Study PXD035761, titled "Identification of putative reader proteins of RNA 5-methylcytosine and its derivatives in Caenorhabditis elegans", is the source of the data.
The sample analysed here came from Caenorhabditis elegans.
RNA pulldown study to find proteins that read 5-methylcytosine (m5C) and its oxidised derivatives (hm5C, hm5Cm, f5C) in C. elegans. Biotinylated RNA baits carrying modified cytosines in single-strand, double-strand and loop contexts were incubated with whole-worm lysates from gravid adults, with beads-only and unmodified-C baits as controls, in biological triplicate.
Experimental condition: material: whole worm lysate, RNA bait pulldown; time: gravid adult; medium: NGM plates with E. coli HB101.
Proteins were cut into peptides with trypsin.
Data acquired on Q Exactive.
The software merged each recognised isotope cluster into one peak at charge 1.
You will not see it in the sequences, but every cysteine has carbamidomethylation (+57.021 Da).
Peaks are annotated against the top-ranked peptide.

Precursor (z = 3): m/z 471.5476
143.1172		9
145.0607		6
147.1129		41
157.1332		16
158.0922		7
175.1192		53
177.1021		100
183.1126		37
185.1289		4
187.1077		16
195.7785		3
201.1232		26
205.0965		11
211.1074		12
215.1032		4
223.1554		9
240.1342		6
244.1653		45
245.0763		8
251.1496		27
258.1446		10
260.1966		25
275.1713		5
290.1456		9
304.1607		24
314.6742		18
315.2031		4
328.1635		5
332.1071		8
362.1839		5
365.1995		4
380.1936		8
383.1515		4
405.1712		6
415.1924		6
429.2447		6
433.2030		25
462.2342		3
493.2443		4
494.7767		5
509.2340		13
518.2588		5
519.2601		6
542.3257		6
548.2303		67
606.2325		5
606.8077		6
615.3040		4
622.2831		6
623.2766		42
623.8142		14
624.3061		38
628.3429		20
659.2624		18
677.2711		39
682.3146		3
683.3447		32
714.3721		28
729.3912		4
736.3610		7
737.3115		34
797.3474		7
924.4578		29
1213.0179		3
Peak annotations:
mz,ion
158.09,y1-NH3
175.12,y1
223.16,a2
251.15,b2
304.16,y2
362.18,b3-H2O
380.19,b3
415.19,y3-H2O
433.20,y3
509.23,b4
548.23,y4
623.28,b5
659.26,y5-H2O
677.27,y5
736.36,b6
Assignment: HLEENLEDEER
Probability: 0.99
PTMs: none
Molecular formula: C57H89N17O25
Calculated mass: 1411.6216 Da
Intensity explained: 33%
Species: Caenorhabditis elegans
Measured neutral mass: 1411.621 Da
Order not shown by the fragments: H1-L2